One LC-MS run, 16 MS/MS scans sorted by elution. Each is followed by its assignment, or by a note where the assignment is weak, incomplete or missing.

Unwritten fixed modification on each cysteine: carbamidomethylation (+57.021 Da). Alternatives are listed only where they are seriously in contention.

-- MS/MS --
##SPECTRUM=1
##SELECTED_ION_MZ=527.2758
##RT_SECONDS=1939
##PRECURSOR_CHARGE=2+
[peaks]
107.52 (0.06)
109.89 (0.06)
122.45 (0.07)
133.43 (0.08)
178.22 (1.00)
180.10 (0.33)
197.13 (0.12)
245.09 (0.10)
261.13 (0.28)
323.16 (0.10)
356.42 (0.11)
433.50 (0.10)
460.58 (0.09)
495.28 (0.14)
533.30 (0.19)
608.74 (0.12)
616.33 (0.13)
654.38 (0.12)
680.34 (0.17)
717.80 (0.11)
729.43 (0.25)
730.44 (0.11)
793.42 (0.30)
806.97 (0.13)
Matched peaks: 793.42 -> y6, 261.13 -> b2, 729.43 -> y6-CH4SO, 533.30 -> y4, 680.34 -> y5, 495.28 -> parent-CH4SO(2+), 197.13 -> b2-CH4SO
Putative IDs:
1. LM[Oxidation]LM[Oxidation]SGK[GG]K: 0.70
2. LM[Oxidation]LM[Oxidation]SGKK[GG]: 0.20
Organism: Homo sapiens

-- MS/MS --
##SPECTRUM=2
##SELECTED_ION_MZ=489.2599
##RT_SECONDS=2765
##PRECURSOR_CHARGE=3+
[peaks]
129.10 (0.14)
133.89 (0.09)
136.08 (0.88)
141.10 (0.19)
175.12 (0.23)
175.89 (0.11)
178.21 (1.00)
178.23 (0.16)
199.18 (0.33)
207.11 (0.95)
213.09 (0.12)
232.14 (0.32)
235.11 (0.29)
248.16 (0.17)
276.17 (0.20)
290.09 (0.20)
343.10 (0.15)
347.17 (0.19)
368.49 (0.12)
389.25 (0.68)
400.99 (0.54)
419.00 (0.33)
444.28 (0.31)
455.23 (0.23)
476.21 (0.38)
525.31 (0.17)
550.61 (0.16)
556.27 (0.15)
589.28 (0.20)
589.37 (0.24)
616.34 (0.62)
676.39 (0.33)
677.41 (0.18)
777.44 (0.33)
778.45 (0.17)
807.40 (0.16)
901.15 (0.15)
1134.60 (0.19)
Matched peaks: 207.11 -> a2, 136.08 -> immonium Y, 389.25 -> y3, 616.34 -> y10(2+), 777.44 -> y7, 676.39 -> y6, 235.11 -> b2, 589.37 -> y5, 455.23 -> internal PDK[GG], 175.12 -> y1, 276.17 -> y2, 1134.60 -> y9, 556.27 -> internal PDK[GG]T, 213.09 -> internal PD
Putative IDs:
1. YAPDK[GG]TSTVLTR: 0.99
Formula: C63H104N18O22
Calculated mass: 1464.7573 Da
Organism: Homo sapiens

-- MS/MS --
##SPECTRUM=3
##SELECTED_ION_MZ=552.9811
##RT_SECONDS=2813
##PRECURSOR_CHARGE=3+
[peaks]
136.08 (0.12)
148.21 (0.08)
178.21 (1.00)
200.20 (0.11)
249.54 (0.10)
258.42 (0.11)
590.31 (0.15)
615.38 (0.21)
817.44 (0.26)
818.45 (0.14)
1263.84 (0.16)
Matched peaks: 817.44 -> y9, 590.31 -> y6
Putative IDs:
1. KLLEGGK[GG]GGIADSVAK: 0.35
2. K[GG]LLEGGKGGIADSVAK: 0.25

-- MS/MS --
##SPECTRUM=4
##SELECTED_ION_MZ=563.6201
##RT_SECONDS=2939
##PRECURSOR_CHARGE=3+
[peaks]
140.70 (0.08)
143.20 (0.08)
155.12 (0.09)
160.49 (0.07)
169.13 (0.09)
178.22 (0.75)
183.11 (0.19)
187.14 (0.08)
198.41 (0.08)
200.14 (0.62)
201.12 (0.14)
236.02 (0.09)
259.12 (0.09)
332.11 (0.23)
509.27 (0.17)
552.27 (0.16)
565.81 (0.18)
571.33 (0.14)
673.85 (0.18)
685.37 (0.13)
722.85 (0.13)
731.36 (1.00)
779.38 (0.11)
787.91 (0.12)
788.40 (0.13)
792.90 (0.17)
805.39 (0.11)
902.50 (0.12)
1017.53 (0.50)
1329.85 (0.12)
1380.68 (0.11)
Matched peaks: 731.36 -> y11(2+), 200.14 -> a2, 1017.53 -> y7, 332.11 -> internal DDT, 565.81 -> y8(2+), 673.85 -> y10(2+), 509.27 -> y7(2+), 722.85 -> y11-NH3(2+), 787.91 -> y12(2+), 902.50 -> y6
Putative IDs:
1. NLDDTIDDEK[GG]LRK: 0.70
2. NLDDTIDDEKLRK[GG]: 0.30
Organism: Homo sapiens

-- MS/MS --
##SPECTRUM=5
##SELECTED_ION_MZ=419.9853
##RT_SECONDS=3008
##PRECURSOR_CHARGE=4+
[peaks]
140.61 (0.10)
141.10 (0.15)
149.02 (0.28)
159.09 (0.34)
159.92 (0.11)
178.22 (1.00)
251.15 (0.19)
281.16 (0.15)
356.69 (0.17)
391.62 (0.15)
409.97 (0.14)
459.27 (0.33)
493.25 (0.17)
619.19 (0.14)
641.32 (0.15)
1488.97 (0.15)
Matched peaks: 459.27 -> y4, 251.15 -> b2, 493.25 -> b4
Putative IDs:
1. LHNQLQELK[GG]GNIR: 0.90
Formula: C71H121N25O22
Calculated mass: 1675.9118 Da
Organism: Homo sapiens

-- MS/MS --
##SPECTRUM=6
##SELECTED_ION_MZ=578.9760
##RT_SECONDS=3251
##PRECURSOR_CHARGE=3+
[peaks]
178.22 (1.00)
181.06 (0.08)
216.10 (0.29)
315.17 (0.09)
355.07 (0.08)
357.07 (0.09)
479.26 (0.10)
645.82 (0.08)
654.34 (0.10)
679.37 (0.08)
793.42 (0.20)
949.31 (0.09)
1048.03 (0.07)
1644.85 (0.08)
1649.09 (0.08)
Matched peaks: 216.10 -> b2, 793.42 -> y7, 479.26 -> y4, 654.34 -> y11(2+), 315.17 -> b3, 645.82 -> y11-NH3(2+), 679.37 -> y6
Putative IDs:
1. SQVISNAK[GG]NTVQGFK: 0.90
Formula: C74H123N23O25
Calculated mass: 1733.9060 Da
Organism: Homo sapiens

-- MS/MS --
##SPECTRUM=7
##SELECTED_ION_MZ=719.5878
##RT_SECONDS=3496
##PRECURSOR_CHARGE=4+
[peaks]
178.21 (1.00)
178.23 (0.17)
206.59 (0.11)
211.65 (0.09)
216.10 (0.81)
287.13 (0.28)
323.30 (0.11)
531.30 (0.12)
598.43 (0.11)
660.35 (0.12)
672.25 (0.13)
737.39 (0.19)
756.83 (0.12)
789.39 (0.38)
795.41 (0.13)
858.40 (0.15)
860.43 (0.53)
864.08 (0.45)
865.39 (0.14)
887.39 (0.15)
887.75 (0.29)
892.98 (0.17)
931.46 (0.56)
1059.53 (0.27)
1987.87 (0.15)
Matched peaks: 216.10 -> b2, 931.46 -> y8, 860.43 -> y7, 789.39 -> y6, 287.13 -> b3, 1059.53 -> y9, 795.41 -> y14(2+), 531.30 -> y4, 660.35 -> y5
Putative IDs:
1. SQAPCANK[GG]DEADLSSKQAAEEVWAR: 0.50
2. SQAPCANKDEADLSSK[GG]QAAEEVWAR: 0.40
Organism: Homo sapiens

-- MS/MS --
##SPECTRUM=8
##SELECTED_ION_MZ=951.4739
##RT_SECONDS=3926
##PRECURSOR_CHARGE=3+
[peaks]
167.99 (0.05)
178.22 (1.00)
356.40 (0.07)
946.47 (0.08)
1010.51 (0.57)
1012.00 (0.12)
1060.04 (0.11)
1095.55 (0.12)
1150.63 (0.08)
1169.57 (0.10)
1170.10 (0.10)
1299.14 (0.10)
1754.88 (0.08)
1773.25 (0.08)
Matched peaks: 1010.51 -> y16(2+), 1095.55 -> y18(2+), 1060.04 -> y17(2+), 1150.63 -> y8
Putative IDs:
1. EKEEFAVPENSSVQQFK[GG]EEISKR: 0.30
2. EKEEFAVPENSSVQQFKEEISK[GG]R: 0.25

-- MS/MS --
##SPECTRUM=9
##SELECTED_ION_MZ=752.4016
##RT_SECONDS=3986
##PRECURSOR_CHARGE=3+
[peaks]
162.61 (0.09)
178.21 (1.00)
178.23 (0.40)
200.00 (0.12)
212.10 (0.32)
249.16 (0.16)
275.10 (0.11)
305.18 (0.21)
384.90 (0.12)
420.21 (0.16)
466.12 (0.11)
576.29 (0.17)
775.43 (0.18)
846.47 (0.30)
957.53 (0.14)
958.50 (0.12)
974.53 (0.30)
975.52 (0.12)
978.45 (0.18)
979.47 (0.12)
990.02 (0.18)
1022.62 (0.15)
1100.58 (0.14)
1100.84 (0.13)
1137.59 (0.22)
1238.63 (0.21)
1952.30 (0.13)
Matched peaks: 974.53 -> y8, 846.47 -> y7, 1137.59 -> y9, 1238.63 -> y10, 305.18 -> y3, 990.02 -> y16(2+), 775.43 -> y6, 420.21 -> y4, 249.16 -> a2, 1100.58 -> b9-H2O
Putative IDs:
1. LYKLELEQTYQAK[GG]LDSAK: 0.90
Formula: C101H163N25O33
Calculated mass: 2254.1845 Da
Organism: Homo sapiens

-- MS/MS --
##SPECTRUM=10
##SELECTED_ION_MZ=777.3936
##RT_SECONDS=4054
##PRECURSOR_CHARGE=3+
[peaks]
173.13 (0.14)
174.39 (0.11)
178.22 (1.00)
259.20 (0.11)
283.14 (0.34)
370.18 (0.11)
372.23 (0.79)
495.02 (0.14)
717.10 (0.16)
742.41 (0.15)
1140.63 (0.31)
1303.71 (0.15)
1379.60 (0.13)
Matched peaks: 372.23 -> y3, 283.14 -> a2, 1140.63 -> y9, 742.41 -> y6, 1303.71 -> y10
Putative IDs:
1. FYQASTSELYGK[GG]VQEIPQK: 0.60

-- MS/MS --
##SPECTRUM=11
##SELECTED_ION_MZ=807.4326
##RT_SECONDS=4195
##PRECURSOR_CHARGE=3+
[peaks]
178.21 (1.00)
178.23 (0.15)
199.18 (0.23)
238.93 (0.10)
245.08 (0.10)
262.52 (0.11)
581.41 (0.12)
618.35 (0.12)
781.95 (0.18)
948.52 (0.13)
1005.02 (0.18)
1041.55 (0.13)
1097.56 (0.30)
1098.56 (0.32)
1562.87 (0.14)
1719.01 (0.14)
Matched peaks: 1097.56 -> y18(2+), 199.18 -> a2, 1005.02 -> y16(2+), 781.95 -> y12(2+), 948.52 -> y7
Putative IDs:
1. IINADSEDPKYIINVK[GG]QFAK: 0.45
2. IINADSEDPKYIINVKQFAK[GG]: 0.10

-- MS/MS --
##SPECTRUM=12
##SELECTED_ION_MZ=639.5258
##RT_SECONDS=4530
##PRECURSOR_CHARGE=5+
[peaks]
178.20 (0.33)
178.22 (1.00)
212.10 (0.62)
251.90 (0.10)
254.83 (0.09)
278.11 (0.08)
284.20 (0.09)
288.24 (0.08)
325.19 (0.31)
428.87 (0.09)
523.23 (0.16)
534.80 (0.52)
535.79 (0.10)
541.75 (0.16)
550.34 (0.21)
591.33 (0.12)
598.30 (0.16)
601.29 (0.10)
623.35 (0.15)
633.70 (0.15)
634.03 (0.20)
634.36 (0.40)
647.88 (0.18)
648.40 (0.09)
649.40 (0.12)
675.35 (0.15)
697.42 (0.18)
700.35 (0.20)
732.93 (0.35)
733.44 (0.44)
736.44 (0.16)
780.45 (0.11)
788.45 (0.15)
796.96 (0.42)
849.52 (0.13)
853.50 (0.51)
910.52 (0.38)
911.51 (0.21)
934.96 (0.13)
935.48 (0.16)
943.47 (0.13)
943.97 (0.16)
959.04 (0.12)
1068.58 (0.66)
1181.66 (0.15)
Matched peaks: 550.34 -> y5, 700.35 -> y11(2+), 943.97 -> y16(2+)+i, 523.23 -> b5, 598.30 -> b11(2+), 541.75 -> b10(2+), 943.47 -> y16(2+), 934.96 -> y16-NH3(2+), 649.40 -> y6, 780.45 -> y7
Putative IDs:
1. HAAENPGKYNILGTNTIMDK[GG]MMVAGFKK: 0.90
Formula: C139H225N39O41S3
Calculated mass: 3192.5882 Da
Organism: Homo sapiens

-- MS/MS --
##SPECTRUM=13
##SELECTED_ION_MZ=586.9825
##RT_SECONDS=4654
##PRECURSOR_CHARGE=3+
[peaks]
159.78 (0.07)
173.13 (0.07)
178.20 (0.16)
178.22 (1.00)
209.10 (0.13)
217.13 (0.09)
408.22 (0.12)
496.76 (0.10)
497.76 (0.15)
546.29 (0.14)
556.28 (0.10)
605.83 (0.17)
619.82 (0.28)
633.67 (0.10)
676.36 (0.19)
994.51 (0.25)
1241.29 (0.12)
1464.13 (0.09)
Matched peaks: 619.82 -> b11(2+), 994.51 -> b9, 676.36 -> b12(2+), 497.76 -> b9(2+), 546.29 -> b10(2+), 209.10 -> b2, 408.22 -> y2
Putative IDs:
1. HANAKPFEVPFLK[GG]F: 0.90
Formula: C85H123N21O20
Calculated mass: 1757.9253 Da
Organism: Homo sapiens

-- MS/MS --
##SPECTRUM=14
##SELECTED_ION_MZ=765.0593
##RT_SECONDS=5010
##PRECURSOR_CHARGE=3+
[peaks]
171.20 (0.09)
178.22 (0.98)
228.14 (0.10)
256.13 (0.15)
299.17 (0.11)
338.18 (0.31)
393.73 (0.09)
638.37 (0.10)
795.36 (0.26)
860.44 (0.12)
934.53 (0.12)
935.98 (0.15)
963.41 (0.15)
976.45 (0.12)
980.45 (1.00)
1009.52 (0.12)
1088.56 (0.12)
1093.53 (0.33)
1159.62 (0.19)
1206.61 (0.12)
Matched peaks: 980.45 -> y8, 1093.53 -> y9, 338.18 -> y2, 795.36 -> y6, 963.41 -> y8-NH3, 256.13 -> b3-H2O, 1206.61 -> y10, 860.44 -> b7, 228.14 -> internal VQ
Putative IDs:
1. SSVCAK[GG]IVQLLGQNEVDYR: 0.90
Formula: C97H161N29O33S
Calculated mass: 2292.1532 Da
Organism: Homo sapiens

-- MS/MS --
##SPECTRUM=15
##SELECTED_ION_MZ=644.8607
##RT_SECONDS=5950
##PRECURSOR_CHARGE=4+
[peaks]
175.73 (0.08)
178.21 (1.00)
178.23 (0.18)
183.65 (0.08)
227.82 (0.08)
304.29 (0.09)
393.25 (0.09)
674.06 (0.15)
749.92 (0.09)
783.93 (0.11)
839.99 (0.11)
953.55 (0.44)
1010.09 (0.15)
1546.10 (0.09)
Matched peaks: 953.55 -> y16(2+), 1010.09 -> y17(2+), 839.99 -> y13(2+)
Putative IDs:
1. TGQAAELGGLLK[GG]YVRPFLNSISK: 0.55
2. TGQAAELGGLLKYVRPFLNSISK[GG]: 0.05

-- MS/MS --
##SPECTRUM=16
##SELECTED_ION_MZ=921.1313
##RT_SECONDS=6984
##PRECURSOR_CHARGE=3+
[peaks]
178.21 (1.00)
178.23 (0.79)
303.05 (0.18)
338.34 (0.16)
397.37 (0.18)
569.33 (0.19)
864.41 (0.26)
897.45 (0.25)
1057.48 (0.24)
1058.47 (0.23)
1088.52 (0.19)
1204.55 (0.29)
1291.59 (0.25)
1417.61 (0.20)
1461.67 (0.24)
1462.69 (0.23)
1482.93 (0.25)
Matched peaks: 1204.55 -> y11, 897.45 -> y9, 1291.59 -> y12, 1057.48 -> y10
Putative IDs:
1. ISIPM[Oxidation]CLSLGLVGLSFCGADVGGFFK: 0.60

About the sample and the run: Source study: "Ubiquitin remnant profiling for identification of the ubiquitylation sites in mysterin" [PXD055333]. The sample comes from Homo sapiens. Experimental condition: strain: HEK293T; material: cells; genotype: mysterin RING finger and RZ finger mutant (H4014N/H4509A) overexpression; extract: K-ε-GG ubiquitin remnant peptide enrichment. Enzymatic digestion was performed using trypsin. For these measurements the instrument was Orbitrap Fusion Lumos and fragmentation was done by HCD.